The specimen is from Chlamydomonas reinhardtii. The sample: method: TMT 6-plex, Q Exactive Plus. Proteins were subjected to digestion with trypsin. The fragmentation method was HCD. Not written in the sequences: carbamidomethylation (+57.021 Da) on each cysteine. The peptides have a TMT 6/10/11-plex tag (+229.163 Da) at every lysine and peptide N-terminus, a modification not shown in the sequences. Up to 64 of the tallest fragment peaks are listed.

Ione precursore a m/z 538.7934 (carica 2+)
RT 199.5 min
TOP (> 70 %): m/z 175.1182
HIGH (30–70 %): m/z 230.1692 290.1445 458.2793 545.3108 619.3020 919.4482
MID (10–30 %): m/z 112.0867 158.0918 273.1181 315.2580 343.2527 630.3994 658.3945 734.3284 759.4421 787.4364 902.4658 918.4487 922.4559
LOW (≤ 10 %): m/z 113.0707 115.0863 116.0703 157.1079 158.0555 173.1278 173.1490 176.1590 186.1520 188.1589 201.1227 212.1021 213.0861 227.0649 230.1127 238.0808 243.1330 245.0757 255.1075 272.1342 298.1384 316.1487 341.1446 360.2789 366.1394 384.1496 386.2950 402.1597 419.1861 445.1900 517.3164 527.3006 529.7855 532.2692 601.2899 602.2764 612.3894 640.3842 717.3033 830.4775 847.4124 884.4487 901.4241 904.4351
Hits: {"IDSLEDR": "99%"}
Modified residues: only the fixed ones
Elemental formula: C42[13C]4H78N11[15N]O17
Theoretical neutral mass: 1075.5712 Da
Precursor error: +0.9 ppm
Intensity explained: 81%
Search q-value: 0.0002
From protein: Dynein regulatory complex subunit 3 (DRC3, A8IVX2)
Residues: 464-470
Protein's organism: Chlamydomonas reinhardtii
Precursor neutral mass: 1075.572 Da
Peak assignments: [(112.09, "immonium R-17"), (157.11, "y1-18"), (158.09, "y1-17"), (173.13, "int(SL-28)"), (175.12, "y1"), (201.12, "int(SL)"), (227.06, "int(ED-18)"), (230.17, "intact tag"), (243.13, "int(LE)"), (245.08, "int(ED)"), (272.13, "y2-18"), (273.12, "y2-17"), (290.14, "y2"), (298.14, "int(DSL-18)"), (315.26, "a1"), (316.15, "int(DSL)"), (343.25, "b1"), (402.16, "y3-17"), (419.19, "y3"), (445.19, "int(DSLE)"), (458.28, "b2"), (517.32, "a3"), (527.30, "b3-18"), (529.79, "prec-18^2"), (532.27, "y4"), (545.31, "b3"), (601.29, "y5-18"), (602.28, "y5-17"), (619.30, "y5"), (630.40, "a4"), (640.38, "b4-18"), (658.39, "b4"), (717.30, "y6-17"), (734.33, "y6"), (759.44, "a5"), (787.44, "b5"), (884.45, "b6-18"), (902.47, "b6")]